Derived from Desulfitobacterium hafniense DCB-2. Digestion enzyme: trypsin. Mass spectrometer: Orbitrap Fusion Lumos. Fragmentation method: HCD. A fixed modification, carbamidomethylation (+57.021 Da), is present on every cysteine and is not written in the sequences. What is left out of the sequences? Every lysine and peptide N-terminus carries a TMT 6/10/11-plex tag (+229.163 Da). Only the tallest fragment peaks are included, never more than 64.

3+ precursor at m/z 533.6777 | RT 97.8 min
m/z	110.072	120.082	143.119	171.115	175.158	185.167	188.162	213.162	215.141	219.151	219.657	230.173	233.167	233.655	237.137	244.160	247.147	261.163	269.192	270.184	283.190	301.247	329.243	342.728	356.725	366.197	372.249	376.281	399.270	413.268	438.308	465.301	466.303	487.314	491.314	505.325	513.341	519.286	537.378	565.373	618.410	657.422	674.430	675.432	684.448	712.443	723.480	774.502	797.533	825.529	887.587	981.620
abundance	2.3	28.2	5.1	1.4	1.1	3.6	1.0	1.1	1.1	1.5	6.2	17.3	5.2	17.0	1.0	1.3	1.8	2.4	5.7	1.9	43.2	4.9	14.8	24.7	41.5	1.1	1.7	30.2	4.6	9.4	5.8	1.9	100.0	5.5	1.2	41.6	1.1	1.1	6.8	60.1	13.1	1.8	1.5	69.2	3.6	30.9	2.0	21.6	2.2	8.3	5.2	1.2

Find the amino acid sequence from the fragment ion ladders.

The 3+ precursor ion, m/z 533.6777, has neutral mass 1598.011 Da.

y series, read from the C-terminus, beginning at water plus a proton (19.018):
y1 376.281: +357.263 = K(+229.16)
y2 505.325: +129.044 = E
y3 618.410: +113.085 = L/I
y4 675.432: +57.022 = G
y5 774.502: +99.070 = V
y6 887.587: +113.085 = L/I
Step from the last y ion to MH+: 711.43 = an unread stretch

b ions in order from the N-terminus, measured from a proton (1.007):
b1 329.243: +328.236 = V with the terminal +229.16
b2 466.303: +137.060 = H
b3 565.373: +99.070 = V
b4 712.443: +147.070 = F
b5 825.529: +113.086 = L/I
b ion 981.620: +156.091 = perhaps R, or G + V (order unknown)
Remaining mass between the last b ion and MH+ - H2O: 599.39 = an unread stretch

We match the spectrum to VHVFLVGLEK, calculated mass 1597.996 Da. Telling L from I takes more than these masses.

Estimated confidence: very high
Peaks accounted for:
376.281: y1+
505.325: y2+
618.410: y3+
675.432: y4+
774.502: y5+
887.587: y6+
329.243: b1+
466.303: b2+
233.655: b2++
565.373: b3+
283.190: b3++
712.443: b4+
356.725: b4++
825.529: b5+
413.268: b5++
981.620: b7+
491.314: b7++
487.314: y2-H2O+
244.160: y2-H2O++
657.422: y4-H2O+
301.247: a1+
438.308: a2+
537.378: a3+
684.448: a4+
797.533: a5+
143.119: internal GL-CO
171.115: internal GL
185.167: internal LV-CO
213.162: internal LV
219.151: internal VF-CO
233.167: internal FL-CO
237.137: internal HV
247.147: internal VF
261.163: internal FL
270.184: internal LVG
110.072: H immonium
120.082: F immonium
230.173: intact tag